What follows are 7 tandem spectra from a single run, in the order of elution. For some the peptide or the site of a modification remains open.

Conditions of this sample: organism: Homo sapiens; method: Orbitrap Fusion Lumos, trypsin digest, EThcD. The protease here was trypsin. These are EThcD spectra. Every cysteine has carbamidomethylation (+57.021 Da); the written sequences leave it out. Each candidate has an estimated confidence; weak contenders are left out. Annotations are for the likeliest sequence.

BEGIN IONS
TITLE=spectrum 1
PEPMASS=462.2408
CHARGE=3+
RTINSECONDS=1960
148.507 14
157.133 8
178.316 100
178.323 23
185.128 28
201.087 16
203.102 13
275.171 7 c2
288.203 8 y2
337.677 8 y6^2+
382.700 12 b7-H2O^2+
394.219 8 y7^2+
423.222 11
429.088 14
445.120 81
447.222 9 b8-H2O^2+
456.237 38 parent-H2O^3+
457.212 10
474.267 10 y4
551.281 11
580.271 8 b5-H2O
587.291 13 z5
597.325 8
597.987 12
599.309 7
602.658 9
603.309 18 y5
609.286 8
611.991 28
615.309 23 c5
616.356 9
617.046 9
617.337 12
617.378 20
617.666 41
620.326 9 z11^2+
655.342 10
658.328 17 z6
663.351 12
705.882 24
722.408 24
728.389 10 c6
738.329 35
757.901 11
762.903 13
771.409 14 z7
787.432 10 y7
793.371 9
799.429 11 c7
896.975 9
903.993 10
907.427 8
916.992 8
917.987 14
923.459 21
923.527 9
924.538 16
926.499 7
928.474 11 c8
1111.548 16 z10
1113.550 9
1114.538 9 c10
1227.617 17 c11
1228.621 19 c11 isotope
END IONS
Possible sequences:
1. EKNPELAEADLR (confident, 99%)

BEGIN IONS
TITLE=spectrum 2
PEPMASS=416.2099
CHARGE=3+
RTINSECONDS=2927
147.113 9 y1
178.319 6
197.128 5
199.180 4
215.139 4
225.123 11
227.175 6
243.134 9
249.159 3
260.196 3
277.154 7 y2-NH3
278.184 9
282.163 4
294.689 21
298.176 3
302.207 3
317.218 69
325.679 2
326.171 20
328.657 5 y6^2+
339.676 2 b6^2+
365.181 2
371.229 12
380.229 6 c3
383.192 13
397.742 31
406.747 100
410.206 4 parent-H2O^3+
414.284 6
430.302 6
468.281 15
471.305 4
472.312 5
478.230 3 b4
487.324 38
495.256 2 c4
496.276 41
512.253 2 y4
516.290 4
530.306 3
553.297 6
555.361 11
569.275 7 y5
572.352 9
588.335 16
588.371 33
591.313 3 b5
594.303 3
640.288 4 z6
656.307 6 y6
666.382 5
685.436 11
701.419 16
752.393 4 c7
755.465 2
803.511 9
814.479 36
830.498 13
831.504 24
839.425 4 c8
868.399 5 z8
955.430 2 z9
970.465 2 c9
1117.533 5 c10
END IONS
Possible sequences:
1. FKSDISGSMFK (probable, 90%)

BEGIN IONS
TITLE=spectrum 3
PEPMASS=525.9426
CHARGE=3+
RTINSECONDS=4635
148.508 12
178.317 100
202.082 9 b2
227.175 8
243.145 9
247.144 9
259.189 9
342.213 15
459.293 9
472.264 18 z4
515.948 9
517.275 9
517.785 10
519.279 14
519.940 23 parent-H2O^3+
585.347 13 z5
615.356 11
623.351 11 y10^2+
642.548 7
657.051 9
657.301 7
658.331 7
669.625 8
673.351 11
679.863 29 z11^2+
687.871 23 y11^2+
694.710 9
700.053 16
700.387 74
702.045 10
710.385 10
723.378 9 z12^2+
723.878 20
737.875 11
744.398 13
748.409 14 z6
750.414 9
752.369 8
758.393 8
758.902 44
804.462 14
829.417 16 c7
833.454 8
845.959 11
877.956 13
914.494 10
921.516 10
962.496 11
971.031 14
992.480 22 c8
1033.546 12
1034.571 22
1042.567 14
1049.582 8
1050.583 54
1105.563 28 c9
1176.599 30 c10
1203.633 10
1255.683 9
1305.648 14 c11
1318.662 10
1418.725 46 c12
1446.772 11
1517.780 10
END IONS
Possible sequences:
1. NSEDLRPYLAEIR (confident, 99%)

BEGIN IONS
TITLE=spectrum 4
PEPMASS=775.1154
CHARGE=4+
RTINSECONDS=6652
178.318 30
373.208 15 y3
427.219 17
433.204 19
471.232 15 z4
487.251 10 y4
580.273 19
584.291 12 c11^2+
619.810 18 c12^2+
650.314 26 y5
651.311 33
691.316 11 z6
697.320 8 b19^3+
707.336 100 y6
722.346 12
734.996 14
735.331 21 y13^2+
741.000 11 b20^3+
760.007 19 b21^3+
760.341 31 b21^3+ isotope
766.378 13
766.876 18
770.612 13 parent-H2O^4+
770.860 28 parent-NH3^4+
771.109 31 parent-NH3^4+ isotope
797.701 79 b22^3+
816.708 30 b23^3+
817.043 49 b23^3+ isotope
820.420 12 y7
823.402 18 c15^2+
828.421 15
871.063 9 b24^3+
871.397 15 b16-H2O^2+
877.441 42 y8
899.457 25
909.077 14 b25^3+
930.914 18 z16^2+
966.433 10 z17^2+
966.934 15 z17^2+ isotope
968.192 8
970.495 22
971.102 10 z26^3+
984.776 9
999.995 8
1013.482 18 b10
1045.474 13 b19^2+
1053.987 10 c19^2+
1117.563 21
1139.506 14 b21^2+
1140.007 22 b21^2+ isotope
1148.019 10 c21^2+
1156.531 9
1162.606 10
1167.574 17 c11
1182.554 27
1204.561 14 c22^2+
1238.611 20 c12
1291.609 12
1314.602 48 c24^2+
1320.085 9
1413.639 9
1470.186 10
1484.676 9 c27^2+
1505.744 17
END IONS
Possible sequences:
1. AVSVSDPDNKHAFPYMWGSMGIGYNPEK (probable, 90%)

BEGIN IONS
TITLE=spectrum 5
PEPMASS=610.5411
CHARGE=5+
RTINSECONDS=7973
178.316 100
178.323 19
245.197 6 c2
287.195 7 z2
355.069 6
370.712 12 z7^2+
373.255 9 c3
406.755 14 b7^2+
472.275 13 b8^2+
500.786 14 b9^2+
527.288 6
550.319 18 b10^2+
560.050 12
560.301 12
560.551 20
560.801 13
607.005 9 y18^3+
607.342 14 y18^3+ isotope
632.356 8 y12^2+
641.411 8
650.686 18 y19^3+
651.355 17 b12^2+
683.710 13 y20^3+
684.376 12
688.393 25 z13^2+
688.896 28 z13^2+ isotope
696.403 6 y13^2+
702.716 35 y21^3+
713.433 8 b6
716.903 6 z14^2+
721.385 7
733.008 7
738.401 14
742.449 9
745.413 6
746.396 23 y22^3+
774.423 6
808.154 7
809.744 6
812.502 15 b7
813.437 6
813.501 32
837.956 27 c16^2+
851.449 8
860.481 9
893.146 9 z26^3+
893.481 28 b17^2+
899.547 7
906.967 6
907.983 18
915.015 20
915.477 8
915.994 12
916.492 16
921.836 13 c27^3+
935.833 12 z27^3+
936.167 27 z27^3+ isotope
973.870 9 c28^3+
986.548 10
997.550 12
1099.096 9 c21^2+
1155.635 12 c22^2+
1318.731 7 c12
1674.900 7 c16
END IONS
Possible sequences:
1. KVQLPFVMGVMADLAGKPAEPLAPVADRK (confident, 99%)

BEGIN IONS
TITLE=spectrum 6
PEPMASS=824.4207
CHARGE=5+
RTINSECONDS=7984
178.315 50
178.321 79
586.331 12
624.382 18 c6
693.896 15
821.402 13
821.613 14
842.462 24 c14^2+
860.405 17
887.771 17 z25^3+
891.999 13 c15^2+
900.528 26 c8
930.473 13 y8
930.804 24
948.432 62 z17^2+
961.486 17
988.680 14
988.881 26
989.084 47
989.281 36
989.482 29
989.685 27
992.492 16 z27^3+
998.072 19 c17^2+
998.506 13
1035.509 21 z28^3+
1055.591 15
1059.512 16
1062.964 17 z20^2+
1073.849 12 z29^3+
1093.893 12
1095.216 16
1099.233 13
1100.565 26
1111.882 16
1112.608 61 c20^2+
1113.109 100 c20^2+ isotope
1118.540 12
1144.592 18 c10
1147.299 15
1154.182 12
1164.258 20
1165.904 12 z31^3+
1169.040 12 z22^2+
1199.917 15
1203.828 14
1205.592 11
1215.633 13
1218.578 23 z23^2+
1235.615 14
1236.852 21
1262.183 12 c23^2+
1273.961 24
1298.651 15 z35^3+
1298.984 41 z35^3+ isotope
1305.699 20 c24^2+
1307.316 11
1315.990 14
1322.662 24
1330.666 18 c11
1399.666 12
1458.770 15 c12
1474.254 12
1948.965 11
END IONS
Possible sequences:
1. HAAILTYIDEWKKPVLVGGDTPTSDGYM[+15.9949]LFHDVDVAK (possible, 45%)
2. HAAILTYIDEWKKPVIVGGDTPTSDGYM[+15.9949]LFHDVDVAK (possible, 45%)
I/L variants: identical fragment masses.

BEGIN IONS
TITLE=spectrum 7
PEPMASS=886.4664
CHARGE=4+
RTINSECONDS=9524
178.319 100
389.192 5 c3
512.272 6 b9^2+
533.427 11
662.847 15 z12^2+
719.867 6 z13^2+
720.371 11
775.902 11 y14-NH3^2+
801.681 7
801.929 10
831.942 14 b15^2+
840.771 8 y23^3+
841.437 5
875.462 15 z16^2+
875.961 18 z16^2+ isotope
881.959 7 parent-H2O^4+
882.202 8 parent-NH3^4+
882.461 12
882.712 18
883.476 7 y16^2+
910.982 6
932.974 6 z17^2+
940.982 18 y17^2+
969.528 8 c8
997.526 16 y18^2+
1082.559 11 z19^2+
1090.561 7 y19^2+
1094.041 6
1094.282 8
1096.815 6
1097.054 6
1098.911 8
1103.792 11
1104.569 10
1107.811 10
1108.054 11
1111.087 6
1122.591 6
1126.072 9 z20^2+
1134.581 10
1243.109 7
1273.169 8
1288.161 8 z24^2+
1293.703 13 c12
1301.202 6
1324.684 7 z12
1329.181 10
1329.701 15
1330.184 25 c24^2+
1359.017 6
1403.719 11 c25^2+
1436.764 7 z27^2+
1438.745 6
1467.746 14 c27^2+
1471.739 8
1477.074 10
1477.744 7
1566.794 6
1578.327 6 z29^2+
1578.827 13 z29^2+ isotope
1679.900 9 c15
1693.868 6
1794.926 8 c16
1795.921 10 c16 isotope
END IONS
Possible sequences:
1. AYHWPALLAPVGSWIDTPLNQPVDFAGTPRPR (probable, 90%)